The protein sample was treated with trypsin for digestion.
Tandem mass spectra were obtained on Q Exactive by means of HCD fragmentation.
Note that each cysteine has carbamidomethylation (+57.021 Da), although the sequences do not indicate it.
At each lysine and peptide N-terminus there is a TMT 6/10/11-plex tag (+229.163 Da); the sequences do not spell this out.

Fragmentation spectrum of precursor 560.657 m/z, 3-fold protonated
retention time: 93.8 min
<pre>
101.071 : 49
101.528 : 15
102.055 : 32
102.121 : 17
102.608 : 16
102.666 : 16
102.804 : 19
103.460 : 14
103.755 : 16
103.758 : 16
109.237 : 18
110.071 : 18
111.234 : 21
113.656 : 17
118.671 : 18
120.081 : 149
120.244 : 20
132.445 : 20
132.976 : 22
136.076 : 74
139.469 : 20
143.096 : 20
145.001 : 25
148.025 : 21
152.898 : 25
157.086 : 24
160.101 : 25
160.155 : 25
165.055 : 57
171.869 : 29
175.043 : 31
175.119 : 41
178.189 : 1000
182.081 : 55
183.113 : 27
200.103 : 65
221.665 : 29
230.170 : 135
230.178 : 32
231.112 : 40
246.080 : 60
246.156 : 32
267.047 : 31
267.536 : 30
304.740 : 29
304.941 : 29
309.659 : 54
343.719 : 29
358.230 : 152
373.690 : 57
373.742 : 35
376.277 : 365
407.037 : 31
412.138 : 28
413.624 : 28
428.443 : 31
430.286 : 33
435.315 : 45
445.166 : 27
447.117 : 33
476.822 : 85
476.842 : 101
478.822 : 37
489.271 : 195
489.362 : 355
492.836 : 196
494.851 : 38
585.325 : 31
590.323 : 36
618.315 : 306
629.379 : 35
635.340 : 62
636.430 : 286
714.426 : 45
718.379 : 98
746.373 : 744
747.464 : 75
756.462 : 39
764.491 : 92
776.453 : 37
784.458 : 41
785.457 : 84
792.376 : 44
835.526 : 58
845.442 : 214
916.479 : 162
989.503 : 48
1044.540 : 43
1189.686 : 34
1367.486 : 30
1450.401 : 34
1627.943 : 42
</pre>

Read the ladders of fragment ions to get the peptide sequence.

Taking the precursor at m/z 560.657 with its charge of 3+, we get a neutral mass of 1678.949 Da.

The y-ion series, read from the C-terminus, with a start of 19.018 (water plus a proton):
y1 376.277: +357.259 = K(+229.16)
y2 489.362: +113.085 = L/I
y3 636.430: +147.068 = F
y4 764.491: +128.061 = Q
y5 835.526: +71.035 = A
The whole peptide (MH+) lies 844.43 above the last y ion, matching an open gap

b series, reading in from the N-terminus, initial value a proton (1.007):
b1 358.230: +357.223 = Q with the terminal +229.16
b2 489.271: +131.041 = M
b3 618.315: +129.044 = E
b4 746.373: +128.058 = Q
b5 845.442: +99.069 = V
b6 916.479: +71.037 = A
b7 1044.540: +128.061 = Q
Subtract the last b ion from the whole peptide (MH+, less water): 617.41 = an open gap

Peptide matched to the spectrum: QMEQVAQFLK, computed mass 1678.948 Da. These steps cannot tell L from I.

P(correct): 0.99
Labelled peaks: 376.277 is y1; 489.362 is y2; 636.430 is y3; 764.491 is y4; 835.526 is y5; 358.230 is b1; 489.271 is b2; 618.315 is b3; 746.373 is b4; 845.442 is b5; 916.479 is b6; 1044.540 is b7; 747.464 is y4-NH3; 590.323 is a3; 718.379 is a4; 200.103 is int. AQ; 101.071 is Imm-Q; 102.055 is Imm-E; 120.081 is Imm-F; 230.170 is tag ion